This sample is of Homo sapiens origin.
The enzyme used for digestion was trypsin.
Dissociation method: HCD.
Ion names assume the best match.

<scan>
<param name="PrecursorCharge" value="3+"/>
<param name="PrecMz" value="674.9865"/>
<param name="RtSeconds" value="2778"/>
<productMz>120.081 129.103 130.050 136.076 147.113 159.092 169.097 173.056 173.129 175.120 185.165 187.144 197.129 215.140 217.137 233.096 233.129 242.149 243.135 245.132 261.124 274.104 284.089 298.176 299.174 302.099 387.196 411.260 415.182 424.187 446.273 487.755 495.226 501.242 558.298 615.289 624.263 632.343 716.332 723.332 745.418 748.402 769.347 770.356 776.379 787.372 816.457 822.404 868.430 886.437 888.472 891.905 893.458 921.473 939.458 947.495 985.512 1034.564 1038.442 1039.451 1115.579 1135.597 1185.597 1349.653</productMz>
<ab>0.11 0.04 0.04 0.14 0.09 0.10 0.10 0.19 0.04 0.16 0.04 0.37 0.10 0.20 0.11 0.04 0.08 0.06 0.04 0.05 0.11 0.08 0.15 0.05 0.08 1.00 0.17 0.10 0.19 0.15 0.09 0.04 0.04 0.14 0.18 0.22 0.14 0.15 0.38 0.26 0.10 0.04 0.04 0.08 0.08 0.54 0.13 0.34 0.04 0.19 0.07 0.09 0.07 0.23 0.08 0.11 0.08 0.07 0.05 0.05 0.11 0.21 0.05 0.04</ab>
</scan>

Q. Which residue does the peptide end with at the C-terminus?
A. R (arginine).

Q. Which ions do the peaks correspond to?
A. 302.099 = b3, 787.372 = y7, 716.332 = y6, 723.332 = internal-PYYAEV, 615.289 = y5, 215.140 = internal-EI-CO, 886.437 = y8, 173.056 = b2, 415.182 = b4, 387.196 = y3, 175.120 = y1, 284.089 = b3-H2O, 424.187 = internal-PYY, 624.263 = internal-PYYAE, 136.076 = Y immonium, 501.242 = y4, 261.124 = internal-PY, 233.129 = internal-PY-CO, 985.512 = y9, 274.104 = a3, 1185.597 = y11, 1039.451 = b9 isotope, 1038.442 = b9, 243.135 = internal-EI, 495.226 = internal-PYYA, 868.430 = y8-H2O

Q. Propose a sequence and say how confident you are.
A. {"DGEIPYYAEVVATNNPDR": 0.99}